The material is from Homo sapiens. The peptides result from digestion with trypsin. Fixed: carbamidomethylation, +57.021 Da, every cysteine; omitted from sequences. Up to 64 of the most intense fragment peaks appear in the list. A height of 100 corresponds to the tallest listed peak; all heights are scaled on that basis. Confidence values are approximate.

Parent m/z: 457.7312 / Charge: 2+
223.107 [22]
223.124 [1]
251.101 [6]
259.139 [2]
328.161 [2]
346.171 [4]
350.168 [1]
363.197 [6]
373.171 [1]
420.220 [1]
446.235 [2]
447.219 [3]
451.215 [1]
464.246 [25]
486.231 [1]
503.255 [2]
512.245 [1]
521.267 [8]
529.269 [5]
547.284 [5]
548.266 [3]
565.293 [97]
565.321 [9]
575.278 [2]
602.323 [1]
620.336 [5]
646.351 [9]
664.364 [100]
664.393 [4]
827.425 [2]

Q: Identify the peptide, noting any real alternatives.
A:
- SYVTTSTR (99%)

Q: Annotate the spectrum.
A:
a2: 223.107
b2: 251.101
y2-NH3: 259.139
y3-NH3: 346.171
b3: 350.168
y3: 363.197
y4-H2O: 446.235
y4-NH3: 447.219
b4: 451.215
y4: 464.246
y5-H2O: 547.284
y5-NH3: 548.266
y5: 565.293
y6-H2O: 646.351
y6: 664.364
y7: 827.425

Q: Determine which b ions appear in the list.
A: b2, b3 and b4.

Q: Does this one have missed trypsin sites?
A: Count: 0.

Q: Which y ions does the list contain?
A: y3, y4, y5, y6 and y7.

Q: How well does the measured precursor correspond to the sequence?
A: Error in ppm: -2.9 (calculated m/z 457.7325).